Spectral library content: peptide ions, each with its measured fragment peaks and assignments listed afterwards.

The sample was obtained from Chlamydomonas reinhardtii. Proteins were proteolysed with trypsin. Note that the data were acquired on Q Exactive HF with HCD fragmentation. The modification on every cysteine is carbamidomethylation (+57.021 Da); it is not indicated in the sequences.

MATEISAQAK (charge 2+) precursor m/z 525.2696
101.0713	21	imm Q
102.0552	6	imm E
104.0532	82	imm M
110.0716	83	?
127.0865	7	?
129.1022	16	y1-H2O
130.0685	41	?
130.0860	6	y1-NH3
143.1177	7	?
147.1126	10	y1
155.0811	8	int AT-H2O
156.0766	25	?
157.1333	5	?
158.0631	12	?
159.0763	10	int SA
160.0425	10	?
169.0968	6	?
171.1131	8	?
173.0920	9	int AT
175.0899	100	a2
175.1176	9	?
178.0531	56	?
180.0479	17	?
185.0923	7	?
200.1030	11	int AQ
203.0844	61	b2
203.1024	32	int TE-CO
210.0248	10	?
212.0211	6	?
213.0872	17	int TE-H2O
218.1499	22	y2
223.1553	28	?
231.0975	37	int TE
251.1500	19	?
253.0925	8	?
284.1241	11	?
286.1222	13	b3-H2O
287.1348	11	int SAQ
304.1322	15	b3
328.1965	10	y3-H2O
329.1805	14	y3-NH3
346.2086	17	y3
358.1721	8	int SAQA
400.2166	6	y4-NH3
414.2166	17	?
415.1626	7	b4-H2O
417.2448	23	y4
450.7415	10	y9-H2O++
484.2368	7	?
498.2621	7	?
504.2771	67	y5
547.3440	6	?
575.3437	18	?
617.3607	67	y6
636.3174	8	?
676.3191	7	?
728.3873	6	y7-H2O
746.4041	28	y7
748.3535	7	?
799.3762	24	?
847.4500	40	y8
900.4719	6	y9-H2O
912.4571	14	?
918.4893	20	y9
Match confidence: almost certain, 99%

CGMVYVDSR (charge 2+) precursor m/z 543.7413
101.0716	6	?
102.0556	5	?
104.0530	18	imm M
110.0718	18	?
116.0711	5	?
120.0809	7	?
127.0504	20	?
127.0864	6	?
129.0912	22	?
129.1024	10	?
133.0429	22	a1
136.0759	13	imm Y
143.1181	6	?
147.0768	9	?
147.1019	17	?
147.1126	6	?
155.0818	6	?
158.0914	7	y1-NH3
173.1286	12	?
175.1193	26	y1
183.0653	12	?
185.0918	5	?
185.1658	5	?
187.1438	6	?
190.0645	9	a2
197.1295	5	?
201.0760	6	?
201.1235	10	?
203.1208	7	?
213.1598	8	?
215.1392	7	?
216.0978	5	?
218.0596	71	b2
219.0857	8	?
235.1432	8	?
246.1561	6	?
247.1109	22	?
262.1509	100	y2
273.1050	4	?
273.1350	5	?
274.1882	18	?
291.1450	5	?
298.1765	13	?
321.1031	5	a3
331.0888	5	b3-H2O
334.1424	10	?
349.0996	76	b3
360.1514	7	y3-NH3
377.1785	11	y3
456.2586	4	?
476.2471	13	y4
530.2937	7	?
535.2271	5	precursor-NH3++
536.2770	4	?
545.3483	24	?
639.3087	58	y5
699.3688	5	?
738.3778	41	y6
846.4507	5	?
869.4207	16	y7
874.4965	5	?
926.4321	15	y8
927.4487	8	?
1037.6892	4	?
Match confidence: almost certain, 99%